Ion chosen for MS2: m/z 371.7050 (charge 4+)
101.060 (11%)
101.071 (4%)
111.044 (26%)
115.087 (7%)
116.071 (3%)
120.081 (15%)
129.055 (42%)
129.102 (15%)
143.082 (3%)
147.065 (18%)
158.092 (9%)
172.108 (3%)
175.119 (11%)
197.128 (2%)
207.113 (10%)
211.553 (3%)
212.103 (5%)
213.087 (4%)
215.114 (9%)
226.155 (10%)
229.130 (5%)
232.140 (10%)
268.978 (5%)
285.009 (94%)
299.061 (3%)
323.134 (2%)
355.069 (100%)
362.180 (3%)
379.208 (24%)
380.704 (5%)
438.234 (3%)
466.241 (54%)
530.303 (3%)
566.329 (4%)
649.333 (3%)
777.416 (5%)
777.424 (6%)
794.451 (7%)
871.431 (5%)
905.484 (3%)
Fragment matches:
175.12 → y1 +R
232.14 → y2 +G
379.21 → y3 +F
466.24 → y4 +S
226.16 → b2 +KP
566.33 → b5 +KPD
777.42 → b7 +PN
905.48 → b8 +Q
158.09 → y1-NH3
215.11 → y2-NH3
362.18 → y3-NH3
380.70 → b7-NH3^2
438.23 → internal PKPD
649.33 → internal PKPDPN
101.07 → immonium Q
120.08 → immonium F
Top candidate: KPKPDPNQLSFGR
Est. probability: 0.99
Chemical formula: C66H106N20O19
Precursor mass error: -2.3 ppm
Explained intensity: 31%

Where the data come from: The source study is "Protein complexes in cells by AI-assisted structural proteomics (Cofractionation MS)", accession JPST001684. In terms of species, the sample is from Bacillus subtilis subsp. subtilis str. 168. Sample conditions: strain: 168. Enzyme used for proteolysis: trypsin. Tandem mass spectra were obtained on Q Exactive.